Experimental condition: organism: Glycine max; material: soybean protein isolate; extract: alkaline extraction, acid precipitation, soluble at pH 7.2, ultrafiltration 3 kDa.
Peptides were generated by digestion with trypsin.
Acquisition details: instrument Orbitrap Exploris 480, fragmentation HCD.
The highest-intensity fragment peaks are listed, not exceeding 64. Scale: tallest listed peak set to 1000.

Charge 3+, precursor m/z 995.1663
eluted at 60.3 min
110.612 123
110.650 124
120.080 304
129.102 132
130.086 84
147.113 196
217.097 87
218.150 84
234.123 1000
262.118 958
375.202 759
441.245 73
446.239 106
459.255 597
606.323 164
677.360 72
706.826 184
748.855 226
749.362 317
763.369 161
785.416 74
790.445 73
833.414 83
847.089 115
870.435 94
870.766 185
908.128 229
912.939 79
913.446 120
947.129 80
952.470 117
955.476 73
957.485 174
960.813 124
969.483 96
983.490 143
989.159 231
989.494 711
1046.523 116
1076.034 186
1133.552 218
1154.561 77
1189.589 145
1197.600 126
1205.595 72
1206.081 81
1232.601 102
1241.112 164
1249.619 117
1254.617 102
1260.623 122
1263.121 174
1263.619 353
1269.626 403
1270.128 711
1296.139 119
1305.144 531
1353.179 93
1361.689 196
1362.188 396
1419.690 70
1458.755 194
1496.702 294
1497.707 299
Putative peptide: NFLAGSKDNVISQIPSQVQELAFPGSAK with a calcium ion in place of two protons (+37.947 Da) (unlocalised) [fairly high, 90%]
Precursor neutral mass: 2982.477 Da
Peak identities: 120.080 = immonium F; 129.102 = y1-18; 130.086 = y1-17; 147.113 = y1; 218.150 = y2; 234.123 = a2; 262.118 = b2; 375.202 = b3; 441.245 = y5-18; 446.239 = b4; 459.255 = y5; 606.323 = y6; 677.360 = y7; 748.855 = y14^2; 749.362 = y14^2+i; 790.445 = y8; 833.414 = b8; 870.435 = y25^3; 870.766 = y25^3+i; 908.128 = y26^3; 912.939 = y17^2; 913.446 = y17^2+i; 969.483 = y18^2; 989.159 = precursor-18^3; 989.494 = precursor-17^3; 1046.523 = b10; 1076.034 = y20^2; 1133.552 = y21^2; 1189.589 = b22^2; 1197.600 = y22^2; 1232.601 = y23-17^2; 1241.112 = y23^2; 1260.623 = y24-18^2; 1263.121 = b23^2; 1263.619 = b23^2+i; 1269.626 = y24^2; 1270.128 = y24^2+i; 1296.139 = y25-18^2; 1305.144 = y25^2; 1353.179 = y26-17^2; 1361.689 = y26^2; 1362.188 = y26^2+i; 1496.702 = y14; 1497.707 = y14+i